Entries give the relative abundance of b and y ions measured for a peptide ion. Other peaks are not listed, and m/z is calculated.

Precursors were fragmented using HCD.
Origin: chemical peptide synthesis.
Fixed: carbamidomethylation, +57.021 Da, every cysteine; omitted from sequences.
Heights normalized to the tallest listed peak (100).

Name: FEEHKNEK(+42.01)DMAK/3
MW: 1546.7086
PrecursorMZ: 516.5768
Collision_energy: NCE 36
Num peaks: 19
147.113 100 y1
218.150 57 y2
277.118 57 b2
349.190 57 y3
406.161 3 b3
464.217 36 y4
503.255 26 y8(2+)
542.757 4 b8(2+)
543.220 4 b4
571.785 96 y9(2+)
600.270 61 b9(2+)
634.323 29 y5
636.306 23 y10(2+)
671.315 12 b5
700.827 53 y11(2+)
763.365 34 y6
877.408 81 y7
914.400 3 b7
1005.503 54 y8

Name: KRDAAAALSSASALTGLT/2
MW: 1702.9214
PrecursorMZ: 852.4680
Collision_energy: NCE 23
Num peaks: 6
600.820 14 b13(2+)
657.362 29 b14(2+)
707.886 36 b15(2+)
736.397 36 b16(2+)
792.939 100 b17(2+)
797.463 7 b8

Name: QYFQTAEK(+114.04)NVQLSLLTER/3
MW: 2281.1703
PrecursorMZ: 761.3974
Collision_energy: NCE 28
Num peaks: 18
175.119 8 y1
292.129 22 b2
304.162 6 y2
405.209 25 y3
439.198 17 b3
518.293 31 y4
631.377 21 y5
662.320 6 b10(2+)
707.904 6 y11(2+)
718.409 93 y6
807.944 10 y13(2+)
831.493 79 y7
858.468 13 y14(2+)
922.497 7 y15(2+)
959.552 100 y8
996.031 18 y16(2+)
1058.620 20 y9
1172.663 22 y10

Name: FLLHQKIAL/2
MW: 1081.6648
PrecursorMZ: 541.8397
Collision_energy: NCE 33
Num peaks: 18
132.102 84 y1
203.139 81 y2
261.160 100 b2
355.221 59 y6(2+)
384.232 15 b6(2+)
411.763 40 y7(2+)
440.774 27 b7(2+)
444.318 15 y4
468.305 11 y8(2+)
476.292 10 b8(2+)
511.303 28 b4
572.377 24 y5
639.361 50 b5
709.436 68 y6
767.456 48 b6
822.520 24 y7
880.540 25 b7
951.577 6 b8

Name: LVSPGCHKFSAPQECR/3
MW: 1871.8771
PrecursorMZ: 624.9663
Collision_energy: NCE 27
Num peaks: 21
175.119 2 y1
213.160 29 b2
300.192 9 b3
335.150 4 y2
345.155 14 y5(2+)
464.192 2 y3
561.772 2 y9(2+)
592.251 2 y4
592.798 2 b11(2+)
630.301 5 y10(2+)
689.304 21 y5
710.316 4 y11(2+)
738.827 12 y12(2+)
760.341 4 y6
787.354 50 y13(2+)
830.870 100 y14(2+)
847.373 9 y7
880.404 8 y15(2+)
994.441 10 y8
1122.536 4 y9
1259.595 1 y10

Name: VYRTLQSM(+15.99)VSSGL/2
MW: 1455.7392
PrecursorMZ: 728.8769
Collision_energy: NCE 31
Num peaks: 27
132.102 42 y1
189.123 91 y2
263.139 6 b2
276.155 62 y3
363.187 42 y4
381.219 5 b6(2+)
419.240 28 b3
424.735 17 b7(2+)
462.256 15 y5
498.253 71 b8(2+)
520.288 10 b4
547.787 22 b9(2+)
591.303 32 b10(2+)
609.291 4 y6
633.372 36 b5
634.819 4 b11(2+)
663.330 6 b12(2+)
696.323 9 y7
761.430 100 b6
824.382 2 y8
848.462 30 b7
995.498 82 b8
1094.566 77 b9
1181.598 47 b10
1194.615 5 y11
1268.630 13 b11
1325.652 13 b12

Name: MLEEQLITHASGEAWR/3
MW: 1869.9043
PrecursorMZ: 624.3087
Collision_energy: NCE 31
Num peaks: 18
175.119 35 y1
245.132 41 b2
374.174 8 b3
432.235 11 y3
457.217 29 y8(2+)
507.741 21 y9(2+)
564.283 14 y10(2+)
618.299 8 y5
620.825 26 y11(2+)
684.855 20 y12(2+)
705.331 34 y6
749.376 28 y13(2+)
776.369 50 y7
813.897 100 y14(2+)
870.439 45 y15(2+)
913.427 45 y8
1014.475 69 y9
1127.559 16 y10

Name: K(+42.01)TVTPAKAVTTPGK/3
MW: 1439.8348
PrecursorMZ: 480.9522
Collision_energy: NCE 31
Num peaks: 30
147.113 12 y1
204.134 11 y2
272.160 30 b2
301.187 95 y3
371.229 14 b3
384.734 3 b7(2+)
401.245 15 y8(2+)
402.235 17 y4
420.253 12 b8(2+)
436.764 5 y9(2+)
469.787 2 b9(2+)
472.277 28 b4
485.290 100 y10(2+)
503.282 32 y5
520.311 2 b10(2+)
535.814 49 y11(2+)
569.329 4 b5
585.348 29 y12(2+)
602.351 30 y6
619.361 2 b12(2+)
635.872 39 y13(2+)
640.366 14 b6
673.388 58 y7
768.461 4 b7
801.483 15 y8
839.499 7 b8
872.520 9 y9
938.567 1 b9
969.573 28 y10
1070.620 6 y11

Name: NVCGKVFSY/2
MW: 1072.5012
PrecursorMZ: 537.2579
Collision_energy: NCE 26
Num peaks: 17
182.081 29 y1
214.119 50 b2
269.113 29 y2
374.149 13 b3
416.182 3 y3
430.702 16 y7(2+)
446.721 2 b8(2+)
480.236 16 y8(2+)
515.250 1 y4
559.266 2 b5
643.345 3 y5
658.334 6 b6
700.366 26 y6
805.403 10 b7
860.397 100 y7
892.435 8 b8
959.466 2 y8

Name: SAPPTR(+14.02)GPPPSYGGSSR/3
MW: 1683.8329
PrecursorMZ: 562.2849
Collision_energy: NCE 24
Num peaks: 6
159.076 13 b2
438.240 7 b9(2+)
463.226 7 y5
715.363 60 y14(2+)
763.889 100 y15(2+)
810.374 13 y8

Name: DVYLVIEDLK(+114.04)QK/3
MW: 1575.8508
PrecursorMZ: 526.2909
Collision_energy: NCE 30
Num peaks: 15
147.113 28 y1
215.103 80 b2
275.171 14 y2
378.166 29 b3
491.250 24 b4
494.277 22 y7(2+)
517.309 36 y3
543.811 10 y8(2+)
590.318 16 b5
600.353 7 y9(2+)
630.393 20 y4
745.420 56 y5
874.463 100 y6
987.547 84 y7
1086.615 51 y8

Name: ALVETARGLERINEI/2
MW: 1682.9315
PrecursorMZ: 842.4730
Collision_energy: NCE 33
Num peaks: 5
185.128 100 b2
598.841 50 b11(2+)
636.357 100 y11(2+)
776.926 100 b14(2+)
943.521 50 y8

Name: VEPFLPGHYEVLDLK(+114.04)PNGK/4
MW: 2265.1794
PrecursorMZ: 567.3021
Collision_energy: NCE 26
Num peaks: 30
147.113 3 y1
204.134 2 y2
208.119 2 y4(2+)
229.118 42 b2
318.177 1 y3
326.171 2 b3
329.188 3 y5(2+)
385.730 10 y6(2+)
415.230 44 y4
443.243 2 y7(2+)
499.785 4 y8(2+)
520.764 12 b9(2+)
560.962 7 y14(3+)
598.656 2 y15(3+)
634.819 24 b11(2+)
647.679 2 y16(3+)
650.344 2 b16(3+)
657.368 10 y5
680.030 100 y17(3+)
691.361 9 b12(2+)
695.372 3 y11(2+)
770.452 5 y6
840.939 32 y14(2+)
885.479 9 y7
897.481 17 y15(2+)
971.015 6 y16(2+)
998.563 5 y8
1040.520 4 b9
1097.631 2 y9
1268.631 3 b11

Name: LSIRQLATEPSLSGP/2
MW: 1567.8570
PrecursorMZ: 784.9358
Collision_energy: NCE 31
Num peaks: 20
116.071 44 y1
173.092 44 y2
201.123 3 b2
260.124 20 y3
373.208 4 y4
470.309 5 b4
506.793 16 b9(2+)
557.293 30 y6
598.367 6 b5
598.835 9 b11(2+)
698.893 5 b13(2+)
711.451 9 b6
727.404 4 b14(2+)
782.488 18 b7
883.536 11 b8
1012.579 100 b9
1196.663 16 b11
1309.747 24 b12
1396.779 16 b13
1453.801 8 b14